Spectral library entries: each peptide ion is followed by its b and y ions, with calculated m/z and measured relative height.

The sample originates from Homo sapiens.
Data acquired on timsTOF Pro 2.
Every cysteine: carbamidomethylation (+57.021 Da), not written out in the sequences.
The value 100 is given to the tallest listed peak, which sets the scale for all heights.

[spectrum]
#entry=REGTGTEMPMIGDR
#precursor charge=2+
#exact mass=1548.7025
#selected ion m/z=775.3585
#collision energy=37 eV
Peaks
731.332 | 100 = b7
819.385 | 75 = y7
1090.466 | 43 = b10
1375.598 | 56 = b13
1393.609 | 79 = y13

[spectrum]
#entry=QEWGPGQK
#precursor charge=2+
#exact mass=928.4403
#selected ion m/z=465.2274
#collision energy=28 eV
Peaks
258.108 | 100 = b2
332.193 | 41 = y3
429.246 | 49 = y4
486.267 | 91 = y5
501.209 | 27 = b4
672.346 | 47 = y6
783.342 | 49 = b7
801.389 | 51 = y7

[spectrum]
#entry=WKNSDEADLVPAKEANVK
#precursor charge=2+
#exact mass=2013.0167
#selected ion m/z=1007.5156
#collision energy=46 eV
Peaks
516.257 | 81 = b4
631.283 | 68 = b5
688.399 | 35 = y6
856.489 | 100 = y8
1158.543 | 70 = b10
1254.705 | 52 = y12
1583.770 | 10 = b14

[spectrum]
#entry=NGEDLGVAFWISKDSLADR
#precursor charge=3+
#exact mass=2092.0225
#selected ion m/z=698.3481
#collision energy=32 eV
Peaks
402.714 | 79 = y7^2
416.141 | 75 = b4
474.267 | 45 = y4
529.225 | 51 = b5
561.299 | 52 = y5
586.247 | 18 = b6
595.812 | 52 = y10^2
669.346 | 88 = y11^2
704.865 | 84 = y12^2
754.399 | 46 = y13^2
756.352 | 64 = b8
782.910 | 100 = y14^2
804.421 | 72 = y7
839.452 | 74 = y15^2
891.453 | 25 = y8
896.965 | 80 = y16^2
903.421 | 38 = b9
961.486 | 66 = y17^2
989.997 | 87 = y18^2
1004.537 | 30 = y9
1190.616 | 65 = y10
1337.685 | 42 = y11
1408.722 | 21 = y12

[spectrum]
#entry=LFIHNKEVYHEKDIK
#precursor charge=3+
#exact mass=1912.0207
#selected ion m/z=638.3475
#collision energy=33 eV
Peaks
632.361 | 34 = y5
769.420 | 60 = y6
770.399 | 98 = y12^2
827.423 | 100 = b13^2
883.965 | 77 = b14^2
932.484 | 91 = y7

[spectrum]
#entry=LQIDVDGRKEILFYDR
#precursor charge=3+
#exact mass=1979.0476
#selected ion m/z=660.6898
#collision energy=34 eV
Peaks
242.150 | 51 = b2
577.812 | 41 = b10^2
600.278 | 52 = y4
620.346 | 42 = y9^2
634.354 | 33 = b11^2
648.857 | 68 = y10^2
706.370 | 40 = y11^2
713.362 | 21 = y5
755.904 | 31 = y12^2
813.418 | 49 = y13^2
869.960 | 100 = y14^2
933.989 | 65 = y15^2
1083.583 | 32 = y8

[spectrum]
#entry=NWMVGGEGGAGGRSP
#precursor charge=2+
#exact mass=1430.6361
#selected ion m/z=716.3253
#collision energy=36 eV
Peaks
301.130 | 65 = b2
432.170 | 88 = b3
473.247 | 10 = y5
531.238 | 81 = b4
588.260 | 76 = b5
601.305 | 80 = y7
658.327 | 25 = y8
901.412 | 100 = y11
1000.481 | 47 = y12
1131.521 | 56 = y13
1316.580 | 57 = b14

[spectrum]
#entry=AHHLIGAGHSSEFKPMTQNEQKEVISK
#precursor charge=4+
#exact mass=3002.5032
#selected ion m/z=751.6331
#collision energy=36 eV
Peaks
346.162 | 41 = b3
447.738 | 97 = b9^2
459.246 | 59 = b4
572.330 | 56 = b5
629.352 | 67 = b6
700.389 | 64 = b7
703.435 | 45 = y6
757.410 | 16 = b8
766.393 | 100 = y13^2
894.469 | 37 = b9
903.975 | 37 = y15^2
1055.528 | 62 = y18^2
1273.139 | 38 = y23^2

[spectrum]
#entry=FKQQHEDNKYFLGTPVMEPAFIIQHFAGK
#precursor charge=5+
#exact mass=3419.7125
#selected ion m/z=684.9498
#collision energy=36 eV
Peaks
404.229 | 66 = b3
532.288 | 40 = b4
559.299 | 35 = y5
614.846 | 55 = y11^2
659.812 | 100 = b10^2
687.357 | 45 = y6
744.887 | 7 = y13^2
789.889 | 41 = b12^2
794.421 | 64 = y14^2
800.441 | 58 = y7
868.923 | 81 = b14^2
913.525 | 19 = y8
1060.594 | 32 = y9
1228.684 | 60 = y11
1318.617 | 71 = b10

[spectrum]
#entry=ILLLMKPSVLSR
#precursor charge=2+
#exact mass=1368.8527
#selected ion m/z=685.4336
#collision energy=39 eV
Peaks
340.259 | 78 = b3
453.344 | 82 = b4
561.336 | 54 = y5
584.384 | 69 = b5
658.388 | 80 = y6
712.479 | 11 = b6
786.483 | 100 = y7
917.524 | 83 = y8
1030.608 | 60 = y9
1143.692 | 38 = y10